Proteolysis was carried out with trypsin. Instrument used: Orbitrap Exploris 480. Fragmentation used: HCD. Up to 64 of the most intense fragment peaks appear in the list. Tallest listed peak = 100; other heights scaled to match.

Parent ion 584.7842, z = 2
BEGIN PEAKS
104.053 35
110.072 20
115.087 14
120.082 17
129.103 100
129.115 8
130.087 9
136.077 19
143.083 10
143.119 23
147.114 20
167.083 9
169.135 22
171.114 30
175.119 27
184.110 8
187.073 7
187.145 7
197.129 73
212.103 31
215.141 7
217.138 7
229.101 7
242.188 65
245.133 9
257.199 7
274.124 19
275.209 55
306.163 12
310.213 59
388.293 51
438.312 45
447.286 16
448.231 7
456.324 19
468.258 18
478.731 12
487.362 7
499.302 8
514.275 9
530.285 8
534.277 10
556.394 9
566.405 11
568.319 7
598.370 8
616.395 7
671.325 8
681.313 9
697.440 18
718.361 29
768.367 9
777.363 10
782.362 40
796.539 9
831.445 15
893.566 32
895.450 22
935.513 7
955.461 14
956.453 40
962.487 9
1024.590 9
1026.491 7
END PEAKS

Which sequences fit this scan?
AAMLTM[+15.9949]VEMR
Chance of being right: 99%
Runners-up: none

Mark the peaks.
y1 175.119, y2 306.163, y4 534.277, y5 681.313, y6 782.362, y7 895.450, y7²⁺ 448.231, y8 1026.491, b2 143.083, b3 274.124, y6-CH4SO 718.361, y7-CH4SO 831.445, y8-CH4SO 962.487, a2 115.087, immonium M 104.053, immonium R 129.115
Further peaks fit a co-eluting peptide: KFPVVVINPR (2+, m/z 584.87): y4 499.302, y5 598.370, y6 697.440, y8 893.566